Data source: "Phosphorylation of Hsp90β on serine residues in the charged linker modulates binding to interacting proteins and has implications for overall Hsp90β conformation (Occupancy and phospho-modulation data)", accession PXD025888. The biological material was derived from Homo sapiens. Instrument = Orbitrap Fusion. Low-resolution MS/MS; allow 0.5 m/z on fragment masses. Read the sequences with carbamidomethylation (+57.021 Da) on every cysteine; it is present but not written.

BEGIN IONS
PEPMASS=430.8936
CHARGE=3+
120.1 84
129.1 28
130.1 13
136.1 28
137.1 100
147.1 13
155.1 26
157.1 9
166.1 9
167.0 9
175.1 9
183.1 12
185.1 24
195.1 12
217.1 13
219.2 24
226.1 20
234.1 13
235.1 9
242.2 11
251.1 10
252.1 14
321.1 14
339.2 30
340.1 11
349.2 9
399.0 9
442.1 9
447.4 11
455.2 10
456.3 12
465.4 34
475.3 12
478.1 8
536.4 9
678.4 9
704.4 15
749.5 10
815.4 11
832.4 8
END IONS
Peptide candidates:
  VFDPQNDK[Label:13C(6)15N(2)]PSK[Label:13C(6)15N(2)] | 0.99
Bond coverage: 8 of 10 | Residues whose order the peaks leave open: V1-F2, N6-D7
Interpreted peaks:
  155.1 y1
  242.2 y2
  339.2 y3
  475.3 y4
  704.4 y6
  832.4 y7
  465.4 y8 2+
  349.2 y9 3+
  137.1 y1-H2O
  321.1 y3-H2O
  815.4 y7-NH3
  219.2 a2
  120.1 immonium F